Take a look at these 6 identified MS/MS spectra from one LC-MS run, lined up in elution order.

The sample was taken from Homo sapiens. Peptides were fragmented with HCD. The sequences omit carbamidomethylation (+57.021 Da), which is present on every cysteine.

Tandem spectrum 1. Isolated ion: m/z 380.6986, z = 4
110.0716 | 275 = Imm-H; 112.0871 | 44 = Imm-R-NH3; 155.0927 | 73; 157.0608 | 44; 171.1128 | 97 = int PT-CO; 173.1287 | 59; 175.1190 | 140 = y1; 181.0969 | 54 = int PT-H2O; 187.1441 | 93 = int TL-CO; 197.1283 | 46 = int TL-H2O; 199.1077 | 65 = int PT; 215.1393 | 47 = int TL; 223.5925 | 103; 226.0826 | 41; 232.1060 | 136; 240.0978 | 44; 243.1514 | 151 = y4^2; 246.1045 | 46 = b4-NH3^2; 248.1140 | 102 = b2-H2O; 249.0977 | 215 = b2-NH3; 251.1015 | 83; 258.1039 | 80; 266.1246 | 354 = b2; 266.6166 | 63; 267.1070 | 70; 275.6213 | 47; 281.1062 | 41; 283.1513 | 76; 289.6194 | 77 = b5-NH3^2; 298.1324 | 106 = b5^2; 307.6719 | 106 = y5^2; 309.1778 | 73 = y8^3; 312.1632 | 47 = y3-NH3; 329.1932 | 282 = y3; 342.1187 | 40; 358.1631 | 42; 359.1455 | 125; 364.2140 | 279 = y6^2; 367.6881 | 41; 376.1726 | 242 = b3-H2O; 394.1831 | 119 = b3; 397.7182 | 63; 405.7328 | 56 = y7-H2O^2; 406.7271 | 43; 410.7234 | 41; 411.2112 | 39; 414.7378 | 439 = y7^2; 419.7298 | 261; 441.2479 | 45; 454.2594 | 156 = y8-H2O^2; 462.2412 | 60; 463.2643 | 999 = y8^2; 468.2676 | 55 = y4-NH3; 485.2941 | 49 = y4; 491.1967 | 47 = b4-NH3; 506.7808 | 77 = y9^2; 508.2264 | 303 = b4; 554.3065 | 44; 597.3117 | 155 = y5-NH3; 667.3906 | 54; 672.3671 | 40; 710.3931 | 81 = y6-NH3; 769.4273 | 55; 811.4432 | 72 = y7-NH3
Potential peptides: {"HQQNSPTLERPGR": "99%"}
Formula: C62H102N24O21
Species: Homo sapiens
Measured neutral mass: 1518.765 Da
Stretches of unproven order: H1-Q2, P11-G12

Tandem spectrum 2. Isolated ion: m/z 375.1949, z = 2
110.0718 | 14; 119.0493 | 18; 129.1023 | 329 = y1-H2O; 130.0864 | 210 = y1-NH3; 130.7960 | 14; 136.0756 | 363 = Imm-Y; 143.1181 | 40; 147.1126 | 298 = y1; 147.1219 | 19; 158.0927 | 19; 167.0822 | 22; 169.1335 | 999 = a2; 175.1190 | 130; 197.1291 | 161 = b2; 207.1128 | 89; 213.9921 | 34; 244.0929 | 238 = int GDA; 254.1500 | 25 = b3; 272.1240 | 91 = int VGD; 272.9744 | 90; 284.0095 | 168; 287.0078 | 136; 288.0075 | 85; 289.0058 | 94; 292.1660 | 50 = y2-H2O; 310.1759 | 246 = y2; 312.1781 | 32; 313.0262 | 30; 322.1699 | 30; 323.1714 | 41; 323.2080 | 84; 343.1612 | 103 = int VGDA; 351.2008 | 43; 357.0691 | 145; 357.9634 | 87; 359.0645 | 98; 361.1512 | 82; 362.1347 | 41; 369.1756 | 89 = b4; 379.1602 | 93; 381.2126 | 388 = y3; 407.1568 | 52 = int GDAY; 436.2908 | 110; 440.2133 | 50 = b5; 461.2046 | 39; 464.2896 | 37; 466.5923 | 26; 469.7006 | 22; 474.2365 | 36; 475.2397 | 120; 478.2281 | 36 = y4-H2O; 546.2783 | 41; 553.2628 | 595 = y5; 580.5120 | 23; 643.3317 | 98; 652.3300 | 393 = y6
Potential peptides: {"PVGDAYK": "99%"}
Formula: C34H52N8O11
Species: Homo sapiens
Measured neutral mass: 748.375 Da
Stretches of unproven order: none

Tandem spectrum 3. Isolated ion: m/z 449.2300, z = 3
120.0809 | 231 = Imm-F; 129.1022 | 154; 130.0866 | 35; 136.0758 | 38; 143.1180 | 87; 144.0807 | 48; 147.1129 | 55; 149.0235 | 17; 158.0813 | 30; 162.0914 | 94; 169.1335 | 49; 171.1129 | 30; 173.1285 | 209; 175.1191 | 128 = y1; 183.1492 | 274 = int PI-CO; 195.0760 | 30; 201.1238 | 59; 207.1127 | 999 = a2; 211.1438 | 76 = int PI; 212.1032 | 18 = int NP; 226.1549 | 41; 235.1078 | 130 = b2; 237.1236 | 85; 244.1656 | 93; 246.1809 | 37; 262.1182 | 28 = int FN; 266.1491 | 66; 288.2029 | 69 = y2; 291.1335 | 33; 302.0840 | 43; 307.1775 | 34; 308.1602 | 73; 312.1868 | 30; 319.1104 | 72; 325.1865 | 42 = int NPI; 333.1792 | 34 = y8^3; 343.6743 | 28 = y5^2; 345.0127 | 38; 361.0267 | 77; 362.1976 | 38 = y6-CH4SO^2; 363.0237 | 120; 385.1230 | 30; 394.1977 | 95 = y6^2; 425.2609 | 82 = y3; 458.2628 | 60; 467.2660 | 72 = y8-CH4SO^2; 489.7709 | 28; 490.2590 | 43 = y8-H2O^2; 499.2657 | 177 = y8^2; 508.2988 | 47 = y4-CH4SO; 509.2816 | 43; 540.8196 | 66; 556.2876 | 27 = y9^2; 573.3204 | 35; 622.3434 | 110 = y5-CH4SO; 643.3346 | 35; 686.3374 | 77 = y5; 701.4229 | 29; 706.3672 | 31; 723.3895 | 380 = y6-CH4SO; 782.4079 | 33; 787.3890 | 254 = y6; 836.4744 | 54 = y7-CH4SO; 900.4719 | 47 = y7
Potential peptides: {"SFNPITNM[Oxidation]HLR": "90%"}
Formula: C58H92N18O17S
Measured neutral mass: 1344.668 Da
Stretches of unproven order: S1-F2, N7-M8

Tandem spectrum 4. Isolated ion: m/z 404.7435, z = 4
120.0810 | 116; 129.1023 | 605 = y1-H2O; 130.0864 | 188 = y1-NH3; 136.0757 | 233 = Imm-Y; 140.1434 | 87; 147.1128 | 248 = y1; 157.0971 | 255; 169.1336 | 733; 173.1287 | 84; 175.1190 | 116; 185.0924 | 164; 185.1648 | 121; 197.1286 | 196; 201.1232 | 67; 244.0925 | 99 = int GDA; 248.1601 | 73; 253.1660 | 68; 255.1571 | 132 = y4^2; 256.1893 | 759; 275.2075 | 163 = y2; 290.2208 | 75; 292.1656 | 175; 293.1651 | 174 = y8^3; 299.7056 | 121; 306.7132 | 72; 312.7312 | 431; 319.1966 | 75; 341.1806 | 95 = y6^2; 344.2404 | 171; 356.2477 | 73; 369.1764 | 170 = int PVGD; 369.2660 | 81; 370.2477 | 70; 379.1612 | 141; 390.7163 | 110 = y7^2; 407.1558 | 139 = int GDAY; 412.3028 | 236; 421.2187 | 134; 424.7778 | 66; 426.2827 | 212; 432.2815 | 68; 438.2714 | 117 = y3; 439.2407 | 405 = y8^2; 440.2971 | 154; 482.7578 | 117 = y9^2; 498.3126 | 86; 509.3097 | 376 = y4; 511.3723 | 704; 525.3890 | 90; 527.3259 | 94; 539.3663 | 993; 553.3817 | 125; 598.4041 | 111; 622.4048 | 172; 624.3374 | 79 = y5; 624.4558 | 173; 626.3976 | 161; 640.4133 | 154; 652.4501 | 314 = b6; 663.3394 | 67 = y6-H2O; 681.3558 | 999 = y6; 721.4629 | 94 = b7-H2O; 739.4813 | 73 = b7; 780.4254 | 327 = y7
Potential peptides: {"[Acetyl]-VVKGIISPVGDAYKK": "90%"}
Formula: C75H126N18O21
Species: Homo sapiens
Measured neutral mass: 1614.945 Da
Stretches of unproven order: V1-I6

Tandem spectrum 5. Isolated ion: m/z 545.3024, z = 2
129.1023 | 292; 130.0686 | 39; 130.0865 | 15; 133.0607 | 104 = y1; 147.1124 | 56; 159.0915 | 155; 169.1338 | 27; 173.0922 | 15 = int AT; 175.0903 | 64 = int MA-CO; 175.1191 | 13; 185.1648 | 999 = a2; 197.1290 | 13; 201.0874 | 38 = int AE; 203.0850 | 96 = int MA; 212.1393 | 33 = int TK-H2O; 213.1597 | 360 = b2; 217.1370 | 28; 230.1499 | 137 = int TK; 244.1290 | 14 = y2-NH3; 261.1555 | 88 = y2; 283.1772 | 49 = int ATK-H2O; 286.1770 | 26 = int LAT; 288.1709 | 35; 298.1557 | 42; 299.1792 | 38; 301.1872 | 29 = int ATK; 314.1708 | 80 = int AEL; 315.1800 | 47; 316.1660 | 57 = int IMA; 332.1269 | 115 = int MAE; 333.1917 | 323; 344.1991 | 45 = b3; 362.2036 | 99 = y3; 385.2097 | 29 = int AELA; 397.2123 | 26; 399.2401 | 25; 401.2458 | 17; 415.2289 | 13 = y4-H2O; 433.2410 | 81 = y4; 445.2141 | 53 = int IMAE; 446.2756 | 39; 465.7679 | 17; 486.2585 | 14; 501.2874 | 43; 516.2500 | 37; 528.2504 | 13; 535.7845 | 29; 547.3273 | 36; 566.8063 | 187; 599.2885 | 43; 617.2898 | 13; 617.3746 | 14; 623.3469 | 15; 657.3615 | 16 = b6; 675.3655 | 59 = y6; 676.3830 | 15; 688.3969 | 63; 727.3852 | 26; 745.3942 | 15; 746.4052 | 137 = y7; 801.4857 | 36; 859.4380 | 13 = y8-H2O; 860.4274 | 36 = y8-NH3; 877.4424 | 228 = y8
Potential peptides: {"VIMAELATKN": "99%"}
Formula: C47H84N12O15S
Species: Homo sapiens
Measured neutral mass: 1088.590 Da
Stretches of unproven order: V1-I2, E5-L6

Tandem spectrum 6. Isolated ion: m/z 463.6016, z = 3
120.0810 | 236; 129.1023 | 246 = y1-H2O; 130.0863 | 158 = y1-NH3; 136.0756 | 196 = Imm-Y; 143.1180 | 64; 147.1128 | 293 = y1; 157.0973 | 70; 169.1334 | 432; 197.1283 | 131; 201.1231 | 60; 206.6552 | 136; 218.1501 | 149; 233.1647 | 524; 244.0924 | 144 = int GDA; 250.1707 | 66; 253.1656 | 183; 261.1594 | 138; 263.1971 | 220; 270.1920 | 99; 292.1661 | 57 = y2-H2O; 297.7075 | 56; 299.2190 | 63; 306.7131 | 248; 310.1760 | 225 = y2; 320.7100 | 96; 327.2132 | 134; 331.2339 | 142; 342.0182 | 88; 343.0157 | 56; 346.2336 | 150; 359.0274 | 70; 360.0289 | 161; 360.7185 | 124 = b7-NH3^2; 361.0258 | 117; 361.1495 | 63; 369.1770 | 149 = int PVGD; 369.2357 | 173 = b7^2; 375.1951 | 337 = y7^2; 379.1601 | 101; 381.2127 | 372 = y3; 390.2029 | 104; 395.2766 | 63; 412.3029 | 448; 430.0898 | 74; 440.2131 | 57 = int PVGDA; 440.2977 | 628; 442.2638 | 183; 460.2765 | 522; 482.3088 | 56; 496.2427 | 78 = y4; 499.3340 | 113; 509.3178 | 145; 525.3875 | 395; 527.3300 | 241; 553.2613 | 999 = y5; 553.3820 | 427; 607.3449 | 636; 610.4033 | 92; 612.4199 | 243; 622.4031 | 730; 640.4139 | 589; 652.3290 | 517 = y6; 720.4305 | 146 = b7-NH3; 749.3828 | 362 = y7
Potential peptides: {"[Acetyl]-VKGIISPVGDAYK": "90%"}
Formula: C64H105N15O19
Species: Homo sapiens
Measured neutral mass: 1387.783 Da
Stretches of unproven order: V1-S6